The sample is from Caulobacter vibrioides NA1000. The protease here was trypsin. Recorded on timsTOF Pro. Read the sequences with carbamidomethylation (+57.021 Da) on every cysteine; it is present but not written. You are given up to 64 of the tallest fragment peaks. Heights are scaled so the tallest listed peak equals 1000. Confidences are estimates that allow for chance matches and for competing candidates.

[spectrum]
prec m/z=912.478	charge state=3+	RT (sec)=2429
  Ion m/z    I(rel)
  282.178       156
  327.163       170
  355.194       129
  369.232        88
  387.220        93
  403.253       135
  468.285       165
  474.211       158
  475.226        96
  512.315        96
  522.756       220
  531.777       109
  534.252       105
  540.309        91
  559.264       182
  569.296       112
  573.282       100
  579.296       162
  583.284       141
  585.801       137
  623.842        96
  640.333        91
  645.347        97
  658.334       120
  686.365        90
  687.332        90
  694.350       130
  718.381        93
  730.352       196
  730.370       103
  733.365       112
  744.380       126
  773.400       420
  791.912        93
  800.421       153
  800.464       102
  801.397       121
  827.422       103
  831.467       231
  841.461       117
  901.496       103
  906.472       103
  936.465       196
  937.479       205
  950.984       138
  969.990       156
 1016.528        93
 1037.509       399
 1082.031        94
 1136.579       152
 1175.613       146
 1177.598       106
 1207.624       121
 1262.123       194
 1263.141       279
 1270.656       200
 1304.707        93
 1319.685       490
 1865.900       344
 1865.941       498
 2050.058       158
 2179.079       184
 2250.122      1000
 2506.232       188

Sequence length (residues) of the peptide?
It has 26 residues.

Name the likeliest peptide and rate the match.
- VISSVAELAPDKNGFAVTYTLEEGPK, 99%

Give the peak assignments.
- 559.264: y5
- 773.400: y7
- 936.465: y8
- 1037.509: y9
- 1136.579: y10
- 1207.624: y11
- 827.422: y15²⁺
- 1865.941: y17
- 2050.058: y19
- 2179.079: y20
- 2250.122: y21
- 1262.123: y24²⁺
- 387.220: b4
- 686.365: b7
- 800.421: b16²⁺
- 1016.528: y19-H2O²⁺
- 2506.232: y24-NH3
- 282.178: b3-H2O
- 468.285: b5-H2O
- 791.912: b16-NH3²⁺
- 906.472: p-H2O³⁺

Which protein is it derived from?
Outer membrane protein assembly factor BamA (bamA, A0A0H3C9L0), residues 255 to 280.